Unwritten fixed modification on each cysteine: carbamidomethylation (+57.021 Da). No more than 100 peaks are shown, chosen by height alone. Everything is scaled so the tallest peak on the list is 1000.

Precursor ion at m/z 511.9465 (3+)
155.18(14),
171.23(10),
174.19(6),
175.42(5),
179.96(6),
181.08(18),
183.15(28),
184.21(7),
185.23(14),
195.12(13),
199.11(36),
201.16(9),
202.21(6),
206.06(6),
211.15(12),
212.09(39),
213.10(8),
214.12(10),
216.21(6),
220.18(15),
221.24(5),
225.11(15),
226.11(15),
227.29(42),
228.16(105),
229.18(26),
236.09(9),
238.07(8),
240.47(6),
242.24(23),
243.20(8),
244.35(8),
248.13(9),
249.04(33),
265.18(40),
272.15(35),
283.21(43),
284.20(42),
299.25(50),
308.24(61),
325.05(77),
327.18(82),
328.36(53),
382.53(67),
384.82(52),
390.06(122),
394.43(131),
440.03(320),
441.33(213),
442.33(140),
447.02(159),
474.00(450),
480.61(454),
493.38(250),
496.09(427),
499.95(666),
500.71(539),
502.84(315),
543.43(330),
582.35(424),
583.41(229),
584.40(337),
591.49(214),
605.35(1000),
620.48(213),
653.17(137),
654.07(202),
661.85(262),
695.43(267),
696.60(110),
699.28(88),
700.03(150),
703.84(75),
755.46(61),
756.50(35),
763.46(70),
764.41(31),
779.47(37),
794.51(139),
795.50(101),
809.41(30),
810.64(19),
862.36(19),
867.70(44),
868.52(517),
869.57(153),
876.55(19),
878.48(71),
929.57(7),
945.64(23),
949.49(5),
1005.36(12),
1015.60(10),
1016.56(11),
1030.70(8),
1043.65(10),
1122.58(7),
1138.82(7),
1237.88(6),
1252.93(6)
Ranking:
* R[Label:13C(6)15N(4)]NPIGSENITGISR[Label:13C(6)15N(4)]: 98%
Formula: C50[13C]12H108N14[15N]8O22
Calculated monoisotopic mass: 1532.8174 Da
Precursor error: +0.2 ppm
Explained intensity: 13%
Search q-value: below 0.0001
Source protein: Adenylosuccinate lyase (purB, Q99SX9)
Residues: 269-282
Species: Staphylococcus aureus
Observed mass: 1532.818 Da
Assignments:
b9(2+)	496.09
y5	543.43
b8(2+)	440.03
y8-H2O(2+)	441.33
b8	878.48
y2	272.15

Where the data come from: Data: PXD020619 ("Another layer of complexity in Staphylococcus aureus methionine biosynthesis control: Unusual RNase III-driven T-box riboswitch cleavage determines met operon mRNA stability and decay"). The biological material was derived from Staphylococcus aureus subsp. aureus str. Newman. Sample conditions: strain: Newman; material: cells; medium: chemically defined medium without methionine; treatment: methionine addition after methionine deprivation; dose: 10 mM methionine. Proteolytic enzyme: trypsin. The fragment scans are low resolution (about ±0.5 m/z).